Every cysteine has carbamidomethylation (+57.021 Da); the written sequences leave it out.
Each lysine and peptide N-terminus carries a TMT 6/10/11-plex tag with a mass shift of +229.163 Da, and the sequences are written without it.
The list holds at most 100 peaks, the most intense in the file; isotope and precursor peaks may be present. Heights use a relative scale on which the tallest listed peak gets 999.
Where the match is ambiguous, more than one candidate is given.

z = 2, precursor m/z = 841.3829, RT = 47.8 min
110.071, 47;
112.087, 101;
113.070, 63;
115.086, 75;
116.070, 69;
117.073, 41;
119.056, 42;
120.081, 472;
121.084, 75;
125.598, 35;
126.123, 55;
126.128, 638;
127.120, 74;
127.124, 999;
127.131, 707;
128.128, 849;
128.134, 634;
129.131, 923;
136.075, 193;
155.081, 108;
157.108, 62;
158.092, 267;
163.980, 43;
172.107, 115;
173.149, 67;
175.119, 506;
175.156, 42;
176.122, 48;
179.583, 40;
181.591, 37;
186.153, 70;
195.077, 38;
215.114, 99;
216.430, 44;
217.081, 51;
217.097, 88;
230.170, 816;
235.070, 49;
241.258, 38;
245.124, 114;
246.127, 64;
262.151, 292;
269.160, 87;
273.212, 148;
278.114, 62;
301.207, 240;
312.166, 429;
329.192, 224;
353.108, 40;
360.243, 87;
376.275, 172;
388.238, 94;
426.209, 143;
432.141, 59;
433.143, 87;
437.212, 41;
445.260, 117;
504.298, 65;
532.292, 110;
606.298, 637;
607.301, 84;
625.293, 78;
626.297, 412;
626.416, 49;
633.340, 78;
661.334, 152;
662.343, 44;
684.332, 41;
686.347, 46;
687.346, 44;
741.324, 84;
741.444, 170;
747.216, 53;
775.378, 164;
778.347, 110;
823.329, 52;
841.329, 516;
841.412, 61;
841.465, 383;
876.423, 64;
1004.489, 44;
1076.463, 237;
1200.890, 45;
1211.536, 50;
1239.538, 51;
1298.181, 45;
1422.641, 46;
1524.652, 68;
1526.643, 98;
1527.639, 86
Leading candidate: ASGSENEGDYNPGR 0.99
Molecular formula: C65[13C]4H105N20[15N]O28; Backbone bonds with an ion: 11 of 13; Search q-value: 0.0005; Protein: DNA topoisomerase 2-beta (TOP2B, Q02880); Position in protein: 1549-1562; Organism: Homo sapiens
Matched peaks: {"127.124": "reporter", "129.131": "reporter", "128.128": "reporter", "230.170": "cleaved tag", "127.131": "reporter", "126.128": "reporter", "606.298": "y5", "128.134": "reporter", "175.119": "y1", "312.166": "y3-NH3", "158.092": "y1-NH3", "301.207": "b1", "1076.463": "b9", "329.192": "y3", "136.075": "Imm-Y", "775.378": "b6", "661.334": "b5", "273.212": "a1", "426.209": "y4-NH3", "445.260": "b3", "778.347": "y7", "532.292": "b4", "155.081": "PG internal", "112.087": "Imm-R-NH3", "215.114": "y2-NH3", "388.238": "b2", "360.243": "a2", "607.301": "y5 13C", "633.340": "a5", "127.120": "reporter", "504.298": "a4", "157.108": "y1-H2O", "278.114": "YN internal", "126.123": "reporter", "1239.538": "b10", "217.081": "SE internal", "1211.536": "a10", "176.122": "y1 13C"}

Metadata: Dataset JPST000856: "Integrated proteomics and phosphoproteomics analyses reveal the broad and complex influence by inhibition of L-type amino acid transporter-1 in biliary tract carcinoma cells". Sampled organism(s): Homo sapiens. Enzyme: trypsin. Which instrument? Q Exactive.